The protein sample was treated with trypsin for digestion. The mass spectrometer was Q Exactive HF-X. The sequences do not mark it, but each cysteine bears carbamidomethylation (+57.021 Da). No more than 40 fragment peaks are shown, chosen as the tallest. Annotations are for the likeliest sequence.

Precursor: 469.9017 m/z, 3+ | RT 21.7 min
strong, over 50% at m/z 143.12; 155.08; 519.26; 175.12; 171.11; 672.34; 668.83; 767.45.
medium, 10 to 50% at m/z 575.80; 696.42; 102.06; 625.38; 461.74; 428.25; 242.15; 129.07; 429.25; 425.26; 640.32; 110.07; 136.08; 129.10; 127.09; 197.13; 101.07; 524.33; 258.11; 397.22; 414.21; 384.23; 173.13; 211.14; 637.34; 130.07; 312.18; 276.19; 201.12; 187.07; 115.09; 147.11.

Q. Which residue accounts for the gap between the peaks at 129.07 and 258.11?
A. The difference is 129.04, which corresponds to glutamate (E), residue mass 129.04.

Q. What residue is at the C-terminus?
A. Arginine, i.e. R.

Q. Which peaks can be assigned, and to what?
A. y1 at 175.12 | y6^2 at 397.22 | y7^2 at 461.74 | y8^2 at 519.26 | y9^2 at 575.80 | y10^2 at 640.32 | y11^2 at 668.83 | b2 at 129.07 | b3 at 258.11 | a2 at 101.07 | immonium E at 102.06 | immonium Y at 136.08

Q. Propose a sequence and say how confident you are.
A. AGEIDEAEYVRR (99%)
Probable second peptide in the scan: GLAATVIHR, 2+, precursor 469.28. Ions: b2 at 171.11 | b3 at 242.15 | y2 at 312.18 | y3 at 425.26 | y4 at 524.33 | y5 at 625.38 | y6 at 696.42 | y7 at 767.45